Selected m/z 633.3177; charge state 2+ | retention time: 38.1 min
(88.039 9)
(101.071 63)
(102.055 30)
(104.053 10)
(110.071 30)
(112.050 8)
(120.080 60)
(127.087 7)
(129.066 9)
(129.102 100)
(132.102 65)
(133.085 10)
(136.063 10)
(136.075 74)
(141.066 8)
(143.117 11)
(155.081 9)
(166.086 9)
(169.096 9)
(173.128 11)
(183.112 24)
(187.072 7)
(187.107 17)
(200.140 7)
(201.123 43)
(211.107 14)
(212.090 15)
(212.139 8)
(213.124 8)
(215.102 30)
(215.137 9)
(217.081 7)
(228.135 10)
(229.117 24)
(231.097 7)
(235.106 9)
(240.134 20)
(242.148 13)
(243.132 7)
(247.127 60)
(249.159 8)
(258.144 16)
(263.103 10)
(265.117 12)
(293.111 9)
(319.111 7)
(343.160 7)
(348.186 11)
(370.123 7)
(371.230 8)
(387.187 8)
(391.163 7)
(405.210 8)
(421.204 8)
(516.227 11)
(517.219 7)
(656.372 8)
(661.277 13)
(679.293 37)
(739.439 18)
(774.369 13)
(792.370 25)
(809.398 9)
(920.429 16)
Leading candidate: KEEEYLQVDL
Posterior probability: 99%
Other contenders: nothing close
Modifications: none; Molecular formula: C56H88N12O21; Calculated monoisotopic mass: 1264.6187 Da; Precursor mass error: +1.7 ppm; From protein: Epithelial discoidin domain-containing receptor 1 (DDR1, Q08345); Location: 82-91; Species: Homo sapiens; Measured neutral mass: 1264.621 Da; Order not fixed by the main ion series: K1-E2
Annotated peaks:
- Imm-D, 88.039
- Imm-Q, 101.071
- Imm-E, 102.055
- y1, 132.102
- Imm-Y, 136.075
- y2-H2O, 229.117
- b2-H2O, 240.134
- y2, 247.127
- b2, 258.144
- internal-QVD, 343.160
- b3, 387.187
- internal-YLQ, 405.210
- b4, 516.227
- b5-H2O, 661.277
- b5, 679.293
- b6-H2O, 774.369
- b6, 792.370
- b7, 920.429

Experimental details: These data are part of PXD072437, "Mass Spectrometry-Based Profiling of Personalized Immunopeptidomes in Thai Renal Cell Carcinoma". Sample species: Homo sapiens. Conditions of this sample: material: kidney tumour tissue; clinical group: renal cell carcinoma; extract: HLA class I immunopeptides (W6/32 immunoprecipitation); fraction: 5. Keep in mind that nobody digested this sample with a protease before measuring it. Data were collected on Q Exactive HF.